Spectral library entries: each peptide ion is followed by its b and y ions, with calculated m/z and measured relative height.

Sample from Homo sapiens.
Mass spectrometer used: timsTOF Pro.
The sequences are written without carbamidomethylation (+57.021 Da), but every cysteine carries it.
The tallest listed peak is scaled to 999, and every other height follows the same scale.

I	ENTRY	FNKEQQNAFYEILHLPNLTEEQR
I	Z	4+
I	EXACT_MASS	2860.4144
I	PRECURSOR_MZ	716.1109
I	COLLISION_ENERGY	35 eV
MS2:
262.119, 509 <b2>
303.178, 614 <y2>
388.201, 410 <y6^2>
432.220, 285 <y3>
445.212, 602 <b7^2>
445.222, 794 <y7^2>
480.730, 534 <b8^2>
493.749, 639 <y8^2>
519.256, 428 <b4>
561.263, 509 <y4>
618.820, 726 <y10^2>
647.315, 465 <b5>
662.310, 825 <y5>
675.362, 670 <y11^2>
731.904, 645 <y12^2>
756.859, 484 <b12^2>
775.373, 502 <b6>
775.394, 639 <y6>
796.426, 707 <y13^2>
813.402, 391 <b13^2>
877.957, 899 <y14^2>
889.416, 62 <b7>
951.491, 620 <y15^2>
960.453, 571 <b8>
986.490, 999 <y8>
986.999, 112 <b16^2>
1044.021, 459 <b17^2>
1044.031, 546 <y17^2>
1099.574, 379 <y9>
1100.563, 124 <b18^2>
1107.522, 341 <b9>
1108.061, 360 <y18^2>
1236.611, 192 <y20^2>
1236.633, 335 <y10>
1270.585, 267 <b10>

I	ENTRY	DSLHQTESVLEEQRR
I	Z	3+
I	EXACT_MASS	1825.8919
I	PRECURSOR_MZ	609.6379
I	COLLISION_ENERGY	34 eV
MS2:
453.209, 785 <b4>
459.279, 703 <y3>
588.321, 224 <y4>
623.823, 673 <y10^2>
682.315, 500 <b6>
687.852, 785 <y11^2>
756.382, 918 <y12^2>
811.358, 357 <b7>
830.448, 500 <y6>
856.440, 989 <y14^2>
898.390, 571 <b8>
929.516, 510 <y7>
997.458, 999 <b9>
1016.548, 805 <y8>

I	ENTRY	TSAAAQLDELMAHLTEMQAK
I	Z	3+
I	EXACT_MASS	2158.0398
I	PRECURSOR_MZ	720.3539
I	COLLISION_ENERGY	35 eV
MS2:
260.124, 308 <b3>
331.161, 222 <b4>
346.208, 364 <y3>
354.173, 169 <y6^2>
402.198, 94 <b5>
477.249, 319 <y4>
479.245, 473 <y8^2>
514.763, 124 <y9^2>
530.257, 173 <b6>
580.284, 330 <y10^2>
606.292, 218 <y5>
636.826, 515 <y11^2>
643.341, 413 <b7>
701.347, 342 <y12^2>
707.339, 616 <y6>
726.861, 192 <b14^2>
758.860, 665 <y13^2>
777.385, 282 <b15^2>
815.402, 751 <y14^2>
820.423, 304 <y7>
879.432, 894 <y15^2>
887.411, 282 <b9>
914.950, 999 <y16^2>
950.469, 537 <y17^2>
957.482, 195 <y8>
985.987, 237 <y18^2>
1028.519, 214 <y9>
1029.503, 289 <y19^2>
1159.560, 188 <y10>
1272.644, 173 <y11>
1401.687, 120 <y12>
1516.713, 327 <y13>

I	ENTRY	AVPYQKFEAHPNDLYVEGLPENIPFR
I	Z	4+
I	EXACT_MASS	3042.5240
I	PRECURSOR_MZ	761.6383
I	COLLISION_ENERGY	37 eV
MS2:
419.240, 370 <y3>
436.735, 555 <y7^2>
559.287, 115 <b5>
646.367, 509 <y5>
687.382, 115 <b6>
775.410, 230 <y6>
805.902, 689 <b14^2>
872.462, 934 <y7>
887.433, 924 <b15^2>
888.452, 659 <y15^2>
936.968, 435 <b16^2>
1001.489, 999 <b17^2>
1030.000, 410 <b18^2>
1042.568, 355 <y9>
1171.611, 115 <y10>
1243.129, 340 <y21^2>